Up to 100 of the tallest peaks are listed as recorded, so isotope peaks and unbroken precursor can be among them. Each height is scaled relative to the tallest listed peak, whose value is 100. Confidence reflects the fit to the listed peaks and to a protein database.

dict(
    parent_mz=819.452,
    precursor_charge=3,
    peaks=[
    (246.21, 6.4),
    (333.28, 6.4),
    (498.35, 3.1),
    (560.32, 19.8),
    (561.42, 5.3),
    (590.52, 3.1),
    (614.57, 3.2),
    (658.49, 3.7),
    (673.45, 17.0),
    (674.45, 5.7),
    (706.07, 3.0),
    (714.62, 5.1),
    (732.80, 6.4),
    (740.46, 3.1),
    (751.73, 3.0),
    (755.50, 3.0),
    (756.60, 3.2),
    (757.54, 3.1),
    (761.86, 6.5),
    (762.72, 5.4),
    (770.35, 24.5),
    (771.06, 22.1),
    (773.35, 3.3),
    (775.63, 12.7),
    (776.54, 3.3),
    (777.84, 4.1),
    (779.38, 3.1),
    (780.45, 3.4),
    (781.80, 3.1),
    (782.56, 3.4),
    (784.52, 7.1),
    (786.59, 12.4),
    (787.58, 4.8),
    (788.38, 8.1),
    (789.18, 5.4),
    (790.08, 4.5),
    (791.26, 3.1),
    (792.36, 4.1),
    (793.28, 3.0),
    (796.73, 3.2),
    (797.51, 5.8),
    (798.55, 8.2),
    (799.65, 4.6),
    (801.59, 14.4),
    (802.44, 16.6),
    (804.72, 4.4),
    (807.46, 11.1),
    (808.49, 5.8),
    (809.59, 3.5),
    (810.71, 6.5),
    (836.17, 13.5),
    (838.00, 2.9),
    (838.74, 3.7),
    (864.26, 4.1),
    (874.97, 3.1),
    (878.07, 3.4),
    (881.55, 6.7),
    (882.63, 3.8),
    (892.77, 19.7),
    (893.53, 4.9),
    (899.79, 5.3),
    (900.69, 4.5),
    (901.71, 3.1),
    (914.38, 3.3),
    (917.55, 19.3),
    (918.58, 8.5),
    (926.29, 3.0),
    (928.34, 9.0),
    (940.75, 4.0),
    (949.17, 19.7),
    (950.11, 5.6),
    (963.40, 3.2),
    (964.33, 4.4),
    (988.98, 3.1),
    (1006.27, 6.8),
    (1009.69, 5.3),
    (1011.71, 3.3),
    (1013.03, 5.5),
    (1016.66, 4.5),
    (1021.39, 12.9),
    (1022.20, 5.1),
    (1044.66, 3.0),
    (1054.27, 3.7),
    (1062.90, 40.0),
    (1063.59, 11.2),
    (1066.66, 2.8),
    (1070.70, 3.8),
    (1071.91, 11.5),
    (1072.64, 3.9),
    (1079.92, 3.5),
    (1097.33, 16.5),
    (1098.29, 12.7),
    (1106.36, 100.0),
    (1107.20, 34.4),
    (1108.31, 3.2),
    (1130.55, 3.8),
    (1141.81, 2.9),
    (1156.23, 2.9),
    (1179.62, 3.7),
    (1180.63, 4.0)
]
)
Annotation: b21++ 1106.36, b20++ 1062.90, b15++ 770.35, y5 560.32, b17++ 892.77, b18++ 949.17, y8 917.55, y6 673.45, b21-H2O++ 1097.33, b16++ 836.17, y7 786.59, y8 isotope 918.58, y14++ 788.38, b9 881.55, y3 333.28, y2 246.21, y6 isotope 674.45, y5 isotope 561.42, b10 1009.69, y7 isotope 787.58, y9 1016.66, b9 isotope 882.63, b12 1179.62, b8 782.56, b5 498.35, b11 1066.66
Leading candidate: ANIAQNGLVQGLFNVMLLNISAR (confidence 90%)
Bonds covered: 13 of 22
Measured neutral mass: 2455.334 Da

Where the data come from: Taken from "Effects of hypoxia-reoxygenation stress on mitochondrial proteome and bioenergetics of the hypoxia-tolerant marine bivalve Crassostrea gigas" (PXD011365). The biological material was derived from Magallana gigas. Sample details: material: gill mitochondria; extract: phosphoprotein-enriched mitochondrial proteins. Enzyme: trypsin. Fragments were measured at unit resolution, so match them within 0.5 m/z.